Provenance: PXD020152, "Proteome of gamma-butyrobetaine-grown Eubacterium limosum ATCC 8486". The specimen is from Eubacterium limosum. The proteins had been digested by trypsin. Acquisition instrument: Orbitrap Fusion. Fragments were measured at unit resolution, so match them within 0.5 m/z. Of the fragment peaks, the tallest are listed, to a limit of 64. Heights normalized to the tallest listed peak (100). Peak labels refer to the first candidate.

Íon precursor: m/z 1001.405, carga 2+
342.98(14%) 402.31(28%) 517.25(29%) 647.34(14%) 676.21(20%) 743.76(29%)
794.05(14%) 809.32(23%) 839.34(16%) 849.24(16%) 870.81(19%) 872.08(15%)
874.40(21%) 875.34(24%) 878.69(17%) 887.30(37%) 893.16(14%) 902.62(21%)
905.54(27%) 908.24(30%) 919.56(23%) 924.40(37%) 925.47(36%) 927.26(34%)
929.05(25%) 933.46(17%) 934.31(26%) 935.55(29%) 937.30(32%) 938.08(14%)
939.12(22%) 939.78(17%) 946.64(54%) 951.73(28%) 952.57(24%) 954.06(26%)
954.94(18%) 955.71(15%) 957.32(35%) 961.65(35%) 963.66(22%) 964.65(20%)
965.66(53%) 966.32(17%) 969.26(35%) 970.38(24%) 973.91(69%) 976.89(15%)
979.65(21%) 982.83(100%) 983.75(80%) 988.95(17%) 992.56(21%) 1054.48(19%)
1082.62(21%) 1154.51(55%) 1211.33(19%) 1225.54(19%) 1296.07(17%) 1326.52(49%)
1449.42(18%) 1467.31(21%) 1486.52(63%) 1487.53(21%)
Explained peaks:
* 402.31 = y3
* 517.25 = y4
* 809.32 = y6
* 924.40 = y7
* 1154.51 = y9
* 1225.54 = y10
* 1326.52 = y11
* 1486.52 = y12
* 743.76 = y12++
* 676.21 = b6
* 992.56 = p-H2O++
* 1487.53 = y12 isotope
Putative IDs:
  DEDGVC[+57.0215]TATEDYEDVQR - 0.99
Modified residues: carbamidomethylation on C6
Explained intensity: 22%
Bonds covered: 8 of 16
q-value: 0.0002
Neutral mass: 2000.795 Da
Order not shown by the fragments: D1-V5, T9-E10, Y12-E13, V15-R17